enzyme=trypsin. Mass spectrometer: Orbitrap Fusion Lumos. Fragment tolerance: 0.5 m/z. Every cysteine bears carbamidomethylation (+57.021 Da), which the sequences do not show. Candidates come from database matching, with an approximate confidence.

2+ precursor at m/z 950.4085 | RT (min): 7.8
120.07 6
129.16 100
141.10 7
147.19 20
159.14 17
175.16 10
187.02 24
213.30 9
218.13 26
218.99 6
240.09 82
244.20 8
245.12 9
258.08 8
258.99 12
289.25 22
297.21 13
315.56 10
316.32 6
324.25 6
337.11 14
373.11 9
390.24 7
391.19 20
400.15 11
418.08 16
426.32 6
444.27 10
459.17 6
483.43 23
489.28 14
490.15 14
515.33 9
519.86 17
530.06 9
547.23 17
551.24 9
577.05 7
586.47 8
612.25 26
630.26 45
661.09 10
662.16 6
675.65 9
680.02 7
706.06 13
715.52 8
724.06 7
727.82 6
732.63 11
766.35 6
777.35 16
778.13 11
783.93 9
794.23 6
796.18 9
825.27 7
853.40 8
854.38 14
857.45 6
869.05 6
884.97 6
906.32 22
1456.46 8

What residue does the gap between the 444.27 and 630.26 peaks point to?
The distance between the peaks is 185.99, which fits the residue mass of tryptophan (W), 186.08.

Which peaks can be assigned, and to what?
imm. F (120.07), y1-H2O (129.16), y1 (147.19), b2 (187.02), y2 (218.13), y3 (289.25), y4-H2O (400.15), y4 (418.08), b4-H2O (426.32), b4 (444.27), y5 (547.23), b5-H2O (612.25), b5 (630.26), y7 (777.35), y13-H2O^2 (783.93), y14^2 (857.45), y8 (906.32), y12 (1456.46)

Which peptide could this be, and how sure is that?
ADEKWGFCETEEEAAK
Match probability: 0.99
Competing matches: none